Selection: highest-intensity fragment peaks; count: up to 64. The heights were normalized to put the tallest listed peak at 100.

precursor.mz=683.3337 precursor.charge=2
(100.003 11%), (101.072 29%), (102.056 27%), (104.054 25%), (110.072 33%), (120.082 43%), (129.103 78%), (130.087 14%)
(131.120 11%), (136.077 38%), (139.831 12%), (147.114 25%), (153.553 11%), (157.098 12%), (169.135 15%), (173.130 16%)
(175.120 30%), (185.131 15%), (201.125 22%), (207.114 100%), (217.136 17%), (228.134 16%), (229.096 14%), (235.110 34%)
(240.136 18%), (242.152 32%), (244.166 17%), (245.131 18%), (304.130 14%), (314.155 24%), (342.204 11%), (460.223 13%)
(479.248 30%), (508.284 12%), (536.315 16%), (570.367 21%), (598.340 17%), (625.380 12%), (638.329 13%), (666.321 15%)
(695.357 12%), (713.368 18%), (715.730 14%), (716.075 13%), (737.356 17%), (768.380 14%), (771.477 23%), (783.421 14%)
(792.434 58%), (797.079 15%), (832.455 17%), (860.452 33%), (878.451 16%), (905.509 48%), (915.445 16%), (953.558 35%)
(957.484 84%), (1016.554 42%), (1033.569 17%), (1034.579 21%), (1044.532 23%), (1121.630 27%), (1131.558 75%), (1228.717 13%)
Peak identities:
a2+	207.114
y7+	957.484
y9+	1131.558
F immonium	120.082
Y immonium	136.077
b2+	235.110
y7++	479.248
y1+	175.120
y8+	1044.532
y5+	713.368
y4+	598.340
b3-H2O+	304.130
y5-H2O+	695.357
Peptide matches: {"SFSSPFDFYLR": "99%"}
PTMs: none
Elemental formula: C66H88N14O18
Monoisotopic mass: 1364.6401 Da
Error: +9.3 ppm
Protein match: Elongator protein 3/MiaB/NifB (DEACI_0319, A0A8S0WDY6)
Measured neutral mass: 1364.653 Da

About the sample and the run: The sample was obtained from Acididesulfobacillus acetoxydans. Recorded for this sample: strain: DSM 29876; material: cells; medium: anoxic basal medium with glycerol and yeast extract; time: mid-exponential phase; treatment: nitrate as electron acceptor (20 mM nitrate). Peptides were produced with trypsin as the protease. Spectra from Orbitrap Exploris 480, fragmentation method HCD.